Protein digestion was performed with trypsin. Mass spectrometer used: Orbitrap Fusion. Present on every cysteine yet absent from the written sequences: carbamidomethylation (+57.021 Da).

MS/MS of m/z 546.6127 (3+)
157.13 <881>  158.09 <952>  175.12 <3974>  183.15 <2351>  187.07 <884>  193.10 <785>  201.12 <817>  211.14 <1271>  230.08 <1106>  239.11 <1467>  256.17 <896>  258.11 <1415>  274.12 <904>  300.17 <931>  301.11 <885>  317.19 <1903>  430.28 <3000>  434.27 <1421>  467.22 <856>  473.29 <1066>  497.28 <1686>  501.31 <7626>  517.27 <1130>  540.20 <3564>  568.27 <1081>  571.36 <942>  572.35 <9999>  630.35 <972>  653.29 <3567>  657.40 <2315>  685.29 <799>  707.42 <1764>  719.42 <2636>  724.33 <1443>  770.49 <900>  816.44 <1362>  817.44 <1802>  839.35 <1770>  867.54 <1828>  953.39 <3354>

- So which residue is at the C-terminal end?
  R (arginine).

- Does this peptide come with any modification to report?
  No.

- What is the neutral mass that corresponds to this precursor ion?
  Using (m/z − 1.00728) × 3, the mass is 1636.816 Da.

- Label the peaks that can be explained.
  [(572.35, "y6"), (501.31, "y5"), (175.12, "y1"), (653.29, "b6"), (540.20, "b5"), (953.39, "b9"), (430.28, "y4"), (317.19, "y3"), (839.35, "b8"), (239.11, "b2"), (724.33, "b7"), (230.08, "internal-DN"), (158.09, "y1-NH3"), (300.17, "y3-NH3"), (256.17, "internal-AIA"), (301.11, "internal-ADN"), (187.07, "internal-DA")]

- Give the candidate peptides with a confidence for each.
  THDDAIADNLAALAAR 99%

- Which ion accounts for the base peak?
  Identity of m/z 572.35: y6 - the last 6 residues (AALAAR), charge 1+.

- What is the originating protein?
  Uncharacterized protein (SPO1066, Q5LUI8, Ruegeria pomeroyi), residues 2 to 17.

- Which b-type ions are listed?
  b2, b5, b6, b7, b8 and b9.

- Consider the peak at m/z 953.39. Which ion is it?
  The ion observed at m/z 953.39 is b9. It represents the first 9 residues (THDDAIADN), charge 1+.